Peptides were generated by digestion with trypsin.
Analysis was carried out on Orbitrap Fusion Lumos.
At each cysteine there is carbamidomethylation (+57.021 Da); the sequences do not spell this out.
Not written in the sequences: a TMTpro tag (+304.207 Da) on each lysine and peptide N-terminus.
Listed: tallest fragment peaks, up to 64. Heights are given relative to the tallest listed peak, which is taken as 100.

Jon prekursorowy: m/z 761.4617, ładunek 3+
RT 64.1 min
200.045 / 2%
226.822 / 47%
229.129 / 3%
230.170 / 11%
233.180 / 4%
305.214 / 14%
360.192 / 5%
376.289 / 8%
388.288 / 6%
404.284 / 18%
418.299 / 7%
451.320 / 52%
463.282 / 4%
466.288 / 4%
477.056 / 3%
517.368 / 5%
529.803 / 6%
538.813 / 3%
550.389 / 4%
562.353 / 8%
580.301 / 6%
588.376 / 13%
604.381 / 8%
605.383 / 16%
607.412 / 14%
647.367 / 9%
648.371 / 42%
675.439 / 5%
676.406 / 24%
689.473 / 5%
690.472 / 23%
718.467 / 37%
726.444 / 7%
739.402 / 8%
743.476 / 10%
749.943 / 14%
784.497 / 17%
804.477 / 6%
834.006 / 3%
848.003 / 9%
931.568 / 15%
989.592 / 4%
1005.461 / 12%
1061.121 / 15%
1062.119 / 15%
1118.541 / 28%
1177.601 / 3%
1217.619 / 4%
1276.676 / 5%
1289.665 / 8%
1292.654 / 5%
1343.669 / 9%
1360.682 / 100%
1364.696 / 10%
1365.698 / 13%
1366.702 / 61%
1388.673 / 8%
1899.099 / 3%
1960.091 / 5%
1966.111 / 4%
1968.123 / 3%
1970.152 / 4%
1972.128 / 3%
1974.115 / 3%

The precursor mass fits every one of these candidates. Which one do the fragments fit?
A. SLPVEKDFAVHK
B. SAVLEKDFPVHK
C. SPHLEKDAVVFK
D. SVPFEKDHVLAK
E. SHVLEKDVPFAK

Choice B, SAVLEKDFPVHK.

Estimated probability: 99%
Identified fragments: {"305.214": "cleaved tag", "451.320": "y1", "463.282": "b2", "466.288": "y5++", "562.353": "b3", "588.376": "y2", "675.439": "b4", "676.406": "b7++", "749.943": "b8++", "784.497": "y4", "804.477": "b5", "848.003": "b10++", "931.568": "y5"}